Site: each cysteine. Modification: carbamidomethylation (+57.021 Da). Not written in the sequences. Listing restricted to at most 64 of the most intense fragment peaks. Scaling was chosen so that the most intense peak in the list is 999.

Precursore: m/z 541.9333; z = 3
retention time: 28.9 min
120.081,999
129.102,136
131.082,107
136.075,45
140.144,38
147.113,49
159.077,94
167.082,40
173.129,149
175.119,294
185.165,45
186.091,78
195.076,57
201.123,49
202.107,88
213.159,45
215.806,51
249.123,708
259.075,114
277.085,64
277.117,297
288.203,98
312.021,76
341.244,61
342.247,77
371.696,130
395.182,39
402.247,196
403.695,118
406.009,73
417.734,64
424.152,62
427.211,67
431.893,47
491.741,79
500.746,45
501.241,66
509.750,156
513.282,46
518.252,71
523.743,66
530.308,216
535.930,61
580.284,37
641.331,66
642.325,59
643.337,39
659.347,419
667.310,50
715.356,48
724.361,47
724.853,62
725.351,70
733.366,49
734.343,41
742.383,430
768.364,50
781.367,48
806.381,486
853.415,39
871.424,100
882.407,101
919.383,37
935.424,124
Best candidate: ASGDSTRDELFGGRR
Probability correct: 0.90
Other possibilities: none
Share of listed intensity explained: 25% | Backbone bonds with an ion: 5 of 14 | Measured neutral mass: 1622.778 Da
Marked peaks:
120.081  Imm-F
175.119  y1
131.082  a2
159.077  b2
518.252  y14+++
725.351  b14++
417.734  y7++
724.853  y13-NH3++
535.930  prec-H2O+++
768.364  y14-NH3++
733.366  y13++
724.361  y13-H2O++
919.383  b9
Likely also present: FEM[Oxidation]EQNLR [z=2] - b2 277.117, y2 288.203, y3 402.247, y4 530.308, y5 659.347, y6 806.381, y7 935.424

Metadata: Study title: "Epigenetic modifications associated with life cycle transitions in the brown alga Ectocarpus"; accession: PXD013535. The specimen is from Ectocarpus siliculosus. The digest was prepared with trypsin. For these measurements the instrument was Q Exactive HF-X and fragmentation was done by HCD.